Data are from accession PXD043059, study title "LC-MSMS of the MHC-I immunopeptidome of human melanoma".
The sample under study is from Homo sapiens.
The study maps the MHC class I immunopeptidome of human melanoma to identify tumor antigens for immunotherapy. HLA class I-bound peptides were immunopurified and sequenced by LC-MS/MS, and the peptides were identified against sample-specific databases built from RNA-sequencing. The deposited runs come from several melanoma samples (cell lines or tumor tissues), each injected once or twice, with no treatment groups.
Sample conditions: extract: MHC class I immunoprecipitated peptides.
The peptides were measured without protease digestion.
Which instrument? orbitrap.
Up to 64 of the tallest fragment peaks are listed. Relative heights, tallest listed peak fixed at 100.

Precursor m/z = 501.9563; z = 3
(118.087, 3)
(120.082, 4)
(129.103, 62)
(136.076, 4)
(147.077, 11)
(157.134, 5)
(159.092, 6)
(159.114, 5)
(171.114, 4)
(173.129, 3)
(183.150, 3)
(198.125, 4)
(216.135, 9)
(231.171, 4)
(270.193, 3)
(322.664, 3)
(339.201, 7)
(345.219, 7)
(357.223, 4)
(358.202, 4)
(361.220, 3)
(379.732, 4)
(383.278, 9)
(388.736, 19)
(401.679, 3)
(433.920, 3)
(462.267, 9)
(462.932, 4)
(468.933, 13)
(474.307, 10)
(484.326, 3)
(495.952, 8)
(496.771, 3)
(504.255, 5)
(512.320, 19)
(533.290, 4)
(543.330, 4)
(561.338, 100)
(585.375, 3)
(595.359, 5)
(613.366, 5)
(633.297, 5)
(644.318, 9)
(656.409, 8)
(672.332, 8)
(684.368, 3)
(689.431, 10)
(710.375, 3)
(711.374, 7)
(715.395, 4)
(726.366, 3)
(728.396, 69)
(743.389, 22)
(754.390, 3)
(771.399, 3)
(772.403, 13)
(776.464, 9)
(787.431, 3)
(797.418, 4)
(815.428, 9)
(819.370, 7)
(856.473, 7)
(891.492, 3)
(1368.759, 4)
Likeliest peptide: RLLETDSKSLRSV 0.99
Modifications: none
Elemental formula: C63H114N20O22
Precursor mass error: +3.6 ppm
Matched intensity: 56%
Observed mass: 1502.847 Da
Peak labels: 118.087 (y_1); 198.125 (int(SK-H2O)); 216.135 (int(SK)); 270.193 (b_2); 345.219 (y_6++); 357.223 (int(SLR)); 361.220 (y_3); 379.732 (y_7-H2O++); 383.278 (b_3); 388.736 (y_7++); 474.307 (y_4); 484.326 (a_4); 495.952 (prec-H2O+++); 496.771 (y_9++); 512.320 (b_4); 543.330 (y_5-H2O); 561.338 (y_5); 585.375 (a_5); 595.359 (b_5-H2O); 613.366 (b_5); 689.431 (y_6); 711.374 (b_6-NH3); 728.396 (b_6); 776.464 (y_7); 787.431 (a_7); 797.418 (b_7-H2O); 815.428 (b_7); 891.492 (y_8); 1368.759 (b_12-H2O)